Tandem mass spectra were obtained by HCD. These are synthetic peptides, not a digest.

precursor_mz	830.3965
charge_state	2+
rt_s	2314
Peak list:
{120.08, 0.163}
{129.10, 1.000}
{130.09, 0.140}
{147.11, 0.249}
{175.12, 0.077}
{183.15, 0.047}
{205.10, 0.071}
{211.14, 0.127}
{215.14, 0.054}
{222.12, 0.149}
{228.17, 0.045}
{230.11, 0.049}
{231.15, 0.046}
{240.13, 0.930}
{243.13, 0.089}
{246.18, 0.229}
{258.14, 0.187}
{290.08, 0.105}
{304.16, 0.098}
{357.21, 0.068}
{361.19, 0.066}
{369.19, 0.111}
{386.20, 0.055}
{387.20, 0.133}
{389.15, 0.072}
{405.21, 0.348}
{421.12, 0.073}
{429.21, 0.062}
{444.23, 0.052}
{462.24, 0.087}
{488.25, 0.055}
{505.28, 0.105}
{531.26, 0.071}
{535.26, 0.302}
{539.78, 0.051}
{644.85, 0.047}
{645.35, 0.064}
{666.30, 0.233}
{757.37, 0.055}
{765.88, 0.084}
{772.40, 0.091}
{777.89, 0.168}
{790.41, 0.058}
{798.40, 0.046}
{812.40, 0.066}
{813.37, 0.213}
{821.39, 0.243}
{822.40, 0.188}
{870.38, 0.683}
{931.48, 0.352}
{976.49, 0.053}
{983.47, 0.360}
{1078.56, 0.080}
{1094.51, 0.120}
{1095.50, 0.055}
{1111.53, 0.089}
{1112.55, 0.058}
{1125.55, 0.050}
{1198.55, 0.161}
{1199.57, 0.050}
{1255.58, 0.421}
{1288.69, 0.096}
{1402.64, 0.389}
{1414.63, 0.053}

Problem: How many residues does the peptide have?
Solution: A total of 14 residues.

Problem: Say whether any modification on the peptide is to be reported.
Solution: Yes, this peptide carries carbamidomethylation on C11.

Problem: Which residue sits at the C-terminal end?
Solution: Lysine (K)

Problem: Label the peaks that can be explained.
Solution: 120.08 is immonium F; 129.10 is y1-H2O; 130.09 is y1-NH3; 147.11 is y1; 205.10 is int. FG; 228.17 is y2-H2O; 240.13 is b2-H2O; 246.18 is y2; 258.14 is b2; 290.08 is int. C[+57.0215]E; 357.21 is y3-H2O; 386.20 is int. GSQL; 387.20 is b3-H2O; 389.15 is int. C[+57.0215]EV; 405.21 is b3; 421.12 is int. MC[+57.0215]E; 444.23 is b4-H2O; 462.24 is b4; 531.26 is b5-H2O; 535.26 is y4; 666.30 is y5; 757.37 is y13-NH3++; 765.88 is y13++; 772.40 is b7-H2O; 790.41 is b7; 813.37 is y6; 821.39 is prec-H2O++; 870.38 is y7; 976.49 is b9-H2O; 983.47 is y8; 1094.51 is y9-NH3; 1111.53 is y9; 1125.55 is b10; 1198.55 is y10; 1255.58 is y11; 1402.64 is y12; 1414.63 is b12

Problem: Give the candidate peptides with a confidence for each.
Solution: EKFGSQLGFMC[+57.0215]EVK
Assignment confidence: 99%
Runners-up: none found

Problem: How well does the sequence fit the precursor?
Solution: The expected m/z is 830.3971, making the error -0.7 ppm.